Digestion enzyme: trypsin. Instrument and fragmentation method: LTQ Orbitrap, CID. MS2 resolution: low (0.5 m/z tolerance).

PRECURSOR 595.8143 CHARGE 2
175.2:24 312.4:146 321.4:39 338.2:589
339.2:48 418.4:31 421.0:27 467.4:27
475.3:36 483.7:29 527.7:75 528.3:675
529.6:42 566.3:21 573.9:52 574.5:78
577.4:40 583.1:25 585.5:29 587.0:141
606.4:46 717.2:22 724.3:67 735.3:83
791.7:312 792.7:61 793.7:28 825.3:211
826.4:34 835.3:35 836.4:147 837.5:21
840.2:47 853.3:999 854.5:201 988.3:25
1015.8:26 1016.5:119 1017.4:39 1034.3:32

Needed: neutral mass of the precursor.
The neutral mass is 1189.614 Da, from (m/z − 1.00728) × 2.

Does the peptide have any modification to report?
Yes (cyclisation to pyroglutamate on the N-terminus).

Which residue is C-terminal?
R, that is, arginine.

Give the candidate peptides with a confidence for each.
[Gln->pyro-Glu]-QLLTEREYR
ID confidence: 99%

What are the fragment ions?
[(312.4, "y4++"), (853.3, "y6"), (483.7, "y7++"), (724.3, "b6"), (1016.5, "b8"), (735.3, "y5-NH3"), (836.4, "b7-NH3"), (825.3, "a7"), (338.2, "y2 or b3"), (587.0, "prec-H2O++"), (837.5, "b7-NH3 iso1"), (854.5, "y6 iso1"), (1017.4, "b8 iso1")]

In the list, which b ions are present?
b6 and b8.

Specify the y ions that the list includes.
y4, y6 and y7.

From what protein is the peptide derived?
DNA-directed RNA polymerase subunit beta' (rpoC, A0A2T5IJC0), residues 148 to 156.